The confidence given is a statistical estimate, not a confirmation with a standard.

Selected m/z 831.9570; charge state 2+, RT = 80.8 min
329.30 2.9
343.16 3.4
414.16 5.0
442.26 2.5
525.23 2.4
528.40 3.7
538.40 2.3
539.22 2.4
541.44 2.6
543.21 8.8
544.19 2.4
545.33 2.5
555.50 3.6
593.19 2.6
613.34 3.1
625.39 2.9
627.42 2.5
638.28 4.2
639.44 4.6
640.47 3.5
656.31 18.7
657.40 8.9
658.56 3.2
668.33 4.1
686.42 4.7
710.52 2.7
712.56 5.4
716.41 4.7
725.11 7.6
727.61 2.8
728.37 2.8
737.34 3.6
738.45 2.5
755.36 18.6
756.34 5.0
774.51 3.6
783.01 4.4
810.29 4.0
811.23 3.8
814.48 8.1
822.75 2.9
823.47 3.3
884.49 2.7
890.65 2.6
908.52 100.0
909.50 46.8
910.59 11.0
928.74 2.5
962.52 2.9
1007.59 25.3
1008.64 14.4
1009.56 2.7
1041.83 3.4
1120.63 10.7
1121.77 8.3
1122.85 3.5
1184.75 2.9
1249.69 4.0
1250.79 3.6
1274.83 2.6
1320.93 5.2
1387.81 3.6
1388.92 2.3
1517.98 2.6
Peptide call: DVQAELVPVSHVIEK
How sure: high
PTMs: none; Chemical formula: C74H123N19O24; Explained intensity: 67%; Bonds covered: 8 of 14; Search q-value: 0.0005; From protein: Xaa-Pro aminopeptidase (HNR31_000184, A0A7V9Z3L7); Species: Thermaerobacillus caldiproteolyticus; Order not shown by the fragments: V2-Q3, P8-S10, H11-I13, E14-K15
Fragment annotation:
329.30 2.9 (unknown)
343.16 3.4 (b3+)
414.16 5.0 (b4+)
442.26 2.5 (unknown)
525.23 2.4 (b5-H2O+)
528.40 3.7 (unknown)
538.40 2.3 (unknown)
539.22 2.4 (unknown)
541.44 2.6 (unknown)
543.21 8.8 (b5+)
544.19 2.4 (b5+ 13C)
545.33 2.5 (unknown)
555.50 3.6 (unknown)
593.19 2.6 (unknown)
613.34 3.1 (unknown)
625.39 2.9 (y5+)
627.42 2.5 (unknown)
638.28 4.2 (b6-H2O+)
639.44 4.6 (unknown)
640.47 3.5 (unknown)
656.31 18.7 (b6+)
657.40 8.9 (b6+ 13C)
658.56 3.2 (unknown)
668.33 4.1 (unknown)
686.42 4.7 (unknown)
710.52 2.7 (unknown)
712.56 5.4 (unknown)
716.41 4.7 (unknown)
725.11 7.6 (unknown)
727.61 2.8 (unknown)
728.37 2.8 (unknown)
737.34 3.6 (b7-H2O+)
738.45 2.5 (unknown)
755.36 18.6 (b7+)
756.34 5.0 (b7+ 13C)
774.51 3.6 (y14++)
783.01 4.4 (unknown)
810.29 4.0 (unknown)
811.23 3.8 (unknown)
814.48 8.1 (unknown)
822.75 2.9 (unknown)
823.47 3.3 (unknown)
884.49 2.7 (unknown)
890.65 2.6 (unknown)
908.52 100.0 (y8+)
909.50 46.8 (y8+ 13C)
910.59 11.0 (unknown)
928.74 2.5 (unknown)
962.52 2.9 (unknown)
1007.59 25.3 (y9+)
1008.64 14.4 (y9+ 13C)
1009.56 2.7 (unknown)
1041.83 3.4 (unknown)
1120.63 10.7 (y10+)
1121.77 8.3 (y10+ 13C)
1122.85 3.5 (unknown)
1184.75 2.9 (unknown)
1249.69 4.0 (y11+)
1250.79 3.6 (y11+ 13C)
1274.83 2.6 (unknown)
1320.93 5.2 (unknown)
1387.81 3.6 (b13+)
1388.92 2.3 (b13+ 13C)
1517.98 2.6 (unknown)

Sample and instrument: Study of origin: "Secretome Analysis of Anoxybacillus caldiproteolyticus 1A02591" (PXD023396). Derived from Thermaerobacillus caldiproteolyticus. Sample details: strain: 1A02591; material: culture supernatant (secretome); medium: casein medium (0.3% casein, 0.2% yeast extract, artificial seawater, pH 7.5); time: 12 h growth at 55°C; extract: TCA/acetone precipitated proteins, trypsin digest; genome: JAEILW000000000. Proteins were subjected to digestion with trypsin. Spectra were recorded on LTQ Orbitrap Elite using CID fragmentation. Fragment m/z values are accurate only to about 0.5.